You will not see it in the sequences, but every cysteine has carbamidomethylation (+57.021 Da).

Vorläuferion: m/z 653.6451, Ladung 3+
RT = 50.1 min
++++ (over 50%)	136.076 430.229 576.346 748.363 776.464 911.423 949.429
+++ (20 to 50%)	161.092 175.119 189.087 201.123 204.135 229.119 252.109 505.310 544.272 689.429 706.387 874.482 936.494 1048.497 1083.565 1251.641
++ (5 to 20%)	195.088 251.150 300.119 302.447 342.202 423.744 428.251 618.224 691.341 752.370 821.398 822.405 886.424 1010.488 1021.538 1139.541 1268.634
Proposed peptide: TSQ[+0.9840]CTLKEVYGFNPEGK, probability 98%
Molecular formula: C85H131N21O30S
Monoisotopic mass: 1957.9091 Da
Share of listed intensity explained: 51%
Bonds covered: 10 of 16
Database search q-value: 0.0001
From protein: Apolipoprotein B-100 (APOB, P04114)
Neutral mass: 1957.913 Da
Order not fixed by the main ion series: T1-S2, C4-K7, P14-E15, G16-K17
Peak assignments:
430.229 y4
748.363 y7
911.423 y8
136.076 Y immonium
949.429 b8
229.119 int(EV)
161.092 a2
204.135 y2
201.123 int(EV-CO)
544.272 y5
189.087 b2
1048.497 b9
691.341 y6
1139.541 y10
1010.488 y9
300.119 b3-H2O
821.398 y14++

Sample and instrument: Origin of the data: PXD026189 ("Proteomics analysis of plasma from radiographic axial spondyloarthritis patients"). organism=Homo sapiens. Plasma proteomics of biologic-naive axial spondyloarthritis patients before and during treatment with the TNF inhibitor adalimumab, sampled at baseline, day 3-5, week 2 and week 14. Patients were classified as responders or non-responders by ASAS20 at week 14 to find markers of treatment effect and response. The sample: material: depleted plasma; treatment: adalimumab; clinical group: axial spondyloarthritis, non-responder. The protease here was trypsin. Measurements were performed with Q Exactive HF as the instrument.